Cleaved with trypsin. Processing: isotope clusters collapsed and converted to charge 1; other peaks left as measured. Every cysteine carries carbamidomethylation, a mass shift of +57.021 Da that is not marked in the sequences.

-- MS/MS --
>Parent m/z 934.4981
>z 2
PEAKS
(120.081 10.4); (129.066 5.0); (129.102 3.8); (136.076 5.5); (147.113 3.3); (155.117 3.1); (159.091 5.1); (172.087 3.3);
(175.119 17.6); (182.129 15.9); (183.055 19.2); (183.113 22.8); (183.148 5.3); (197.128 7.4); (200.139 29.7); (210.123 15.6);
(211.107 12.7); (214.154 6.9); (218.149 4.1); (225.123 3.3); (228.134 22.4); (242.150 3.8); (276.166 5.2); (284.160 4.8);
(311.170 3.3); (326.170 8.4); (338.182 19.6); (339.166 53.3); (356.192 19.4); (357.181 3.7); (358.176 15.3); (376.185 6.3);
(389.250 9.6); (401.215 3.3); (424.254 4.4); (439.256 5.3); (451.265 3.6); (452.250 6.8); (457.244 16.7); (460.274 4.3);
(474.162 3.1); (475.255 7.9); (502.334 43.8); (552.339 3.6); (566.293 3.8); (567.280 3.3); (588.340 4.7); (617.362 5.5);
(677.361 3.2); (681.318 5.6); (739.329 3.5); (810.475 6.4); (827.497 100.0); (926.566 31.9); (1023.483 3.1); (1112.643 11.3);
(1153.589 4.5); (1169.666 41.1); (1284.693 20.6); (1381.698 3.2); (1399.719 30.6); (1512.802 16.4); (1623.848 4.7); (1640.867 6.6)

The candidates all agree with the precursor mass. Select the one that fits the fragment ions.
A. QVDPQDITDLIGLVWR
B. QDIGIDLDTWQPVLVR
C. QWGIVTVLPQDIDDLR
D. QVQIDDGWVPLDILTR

Answer: D (QVQIDDGWVPLDILTR). Compare the matched b and y ions: 4 for A, 2 for B, 2 for C and 15 for D.

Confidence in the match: very strong, 99%
Fragment matches: 827.50 y7, 339.17 b3-NH3, 502.33 y4, 1169.67 y10, 926.57 y8, 1399.72 y12, 200.14 a2, 228.13 b2, 1284.69 y11, 338.18 b3-H2O, 356.19 b3, 175.12 y1, 1512.80 y13, 210.12 b2-H2O, 211.11 b2-NH3, 1112.64 y9, 389.25 y3, 326.17 PLD internal, 197.13 VP internal, 214.15 QI-CO internal, 452.25 b4-NH3, 1640.87 y14, 810.48 y7-NH3, 681.32 b6-H2O, 617.36 y5, 439.26 PLDI internal, 276.17 y2, 159.09 imm. W, 1623.85 y14-NH3, 566.29 b5-H2O, 242.15 QI internal, 552.34 PLDIL internal, 451.27 b4-H2O, 739.33 b7-NH3, 567.28 b5-NH3, 1381.70 y12-H2O, 474.16 DDGW internal, 1023.48 b9-H2O